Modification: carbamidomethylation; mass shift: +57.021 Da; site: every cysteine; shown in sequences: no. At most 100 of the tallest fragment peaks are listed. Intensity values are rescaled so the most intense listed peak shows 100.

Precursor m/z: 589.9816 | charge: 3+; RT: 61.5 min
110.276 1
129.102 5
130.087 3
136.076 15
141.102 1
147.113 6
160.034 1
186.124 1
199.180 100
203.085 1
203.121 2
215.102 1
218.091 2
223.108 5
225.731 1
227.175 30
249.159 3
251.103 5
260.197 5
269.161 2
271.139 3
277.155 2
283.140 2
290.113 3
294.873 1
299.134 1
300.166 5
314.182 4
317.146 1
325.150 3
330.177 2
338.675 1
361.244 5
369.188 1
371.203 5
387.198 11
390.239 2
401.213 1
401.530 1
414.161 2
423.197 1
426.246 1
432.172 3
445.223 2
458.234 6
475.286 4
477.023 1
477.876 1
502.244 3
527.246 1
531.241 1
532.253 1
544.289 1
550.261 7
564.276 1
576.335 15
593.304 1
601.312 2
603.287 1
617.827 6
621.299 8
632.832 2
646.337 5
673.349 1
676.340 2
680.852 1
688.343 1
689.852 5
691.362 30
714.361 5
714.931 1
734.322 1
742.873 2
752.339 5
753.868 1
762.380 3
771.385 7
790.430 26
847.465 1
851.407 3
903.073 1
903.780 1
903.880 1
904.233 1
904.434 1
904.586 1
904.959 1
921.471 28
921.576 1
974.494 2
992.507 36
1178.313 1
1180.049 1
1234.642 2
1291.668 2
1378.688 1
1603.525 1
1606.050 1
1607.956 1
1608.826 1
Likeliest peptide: LIYSGK[GG]AMVDTNTLK
Confidence: 99%
Modifications: a diglycine remnant of ubiquitin on K6 | Theoretical neutral mass: 1766.9237 Da | Backbone bonds with an ion: 13 of 14 | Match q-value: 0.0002
Annotated peaks:
147.113: y(1)
260.197: y(2)
361.244: y(3)
475.286: y(4)
576.335: y(5)
691.362: y(6)
790.430: y(7)
921.471: y(8)
992.507: y(9)
1234.642: y(10)
617.827: y(10)^2
1291.668: y(11)
646.337: y(11)^2
1378.688: y(12)
689.852: y(12)^2
771.385: y(13)^2
227.175: b(2)
390.239: b(3)
847.465: b(7)
129.102: y(1)-H2O
130.087: y(1)-NH3
673.349: y(6)-H2O
974.494: y(9)-H2O
680.852: y(12)-H2O^2
762.380: y(13)-H2O^2
199.180: a(2)
203.085: AM internal
215.102: VD internal
223.108: YS-CO internal
249.159: IY-CO internal
251.103: YS internal
277.155: IY internal
299.134: TNT-H2O internal
300.166: GK[GG] internal
314.182: K[GG]A internal
317.146: TNT internal
369.188: SGK[GG]-H2O internal
371.203: GK[GG]A internal
387.198: SGK[GG] internal
432.172: DTNT internal
445.223: K[GG]AM internal
458.234: SGK[GG]A internal
502.244: GK[GG]AM internal
544.289: K[GG]AMV internal
550.261: YSGK[GG] internal
136.076: Y immonium

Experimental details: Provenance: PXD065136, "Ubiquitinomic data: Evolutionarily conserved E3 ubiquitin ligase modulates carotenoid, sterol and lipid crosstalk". The sample originates from Phaffia rhodozyma. Recorded for this sample: strain: CBS 6938; material: cells; time: 12 h culture; extract: K-ε-GG ubiquitin remnant peptide enrichment. Proteins were subjected to digestion with trypsin. Setup: Q Exactive HF-X, HCD.